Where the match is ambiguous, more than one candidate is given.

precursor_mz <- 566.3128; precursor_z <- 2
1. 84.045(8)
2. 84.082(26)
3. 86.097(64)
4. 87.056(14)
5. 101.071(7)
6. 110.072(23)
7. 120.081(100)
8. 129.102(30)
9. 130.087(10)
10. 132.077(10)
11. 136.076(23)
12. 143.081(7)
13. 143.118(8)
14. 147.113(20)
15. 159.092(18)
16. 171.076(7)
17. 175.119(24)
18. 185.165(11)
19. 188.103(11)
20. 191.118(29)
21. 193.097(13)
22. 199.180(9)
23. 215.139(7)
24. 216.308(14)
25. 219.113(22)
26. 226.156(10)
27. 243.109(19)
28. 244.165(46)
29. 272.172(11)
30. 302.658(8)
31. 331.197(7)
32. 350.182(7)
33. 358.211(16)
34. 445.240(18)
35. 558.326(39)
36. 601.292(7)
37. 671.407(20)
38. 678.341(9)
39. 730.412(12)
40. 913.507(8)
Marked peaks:
| m/z | ion |
|---|---|
| 120.08 | immonium F |
| 86.10 | immonium L/I |
| 244.17 | y2 |
| 558.33 | y5 |
| 129.10 | y1-18 |
| 191.12 | a2 |
| 84.08 | immonium K-17 |
| 219.11 | b2 |
| 671.41 | y6 |
| 147.11 | y1 |
| 243.11 | int NQ |
| 445.24 | y4 |
| 358.21 | y3 |
| 87.06 | immonium N |
| 226.16 | y2-18 |
| 130.09 | y1-17 |
| 84.05 | immonium Q-17 |
| 913.51 | y8 |
| 101.07 | immonium Q |
Top candidate: FANQILSNPK
Match confidence: 0.99
Modifications: none
Chemical formula: C51H82N14O15
Calculated mass: 1130.6084 Da
Share of listed intensity explained: 67%
Bond coverage: 7 of 9
From protein: N alpha acetyltransferase 15 NatA auxiliary (EmuJ_000817600, A0A068Y728)
Residues the ladder does not order: F1-A2, N3-Q4

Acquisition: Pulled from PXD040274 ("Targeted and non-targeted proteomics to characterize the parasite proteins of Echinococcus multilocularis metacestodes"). Sample origin: Echinococcus multilocularis. Sample details: material: metacestode vesicle tissue; method: nanoLC C18, Q Exactive, data-dependent label-free. Cleaved with trypsin. Tandem mass spectra were obtained by HCD.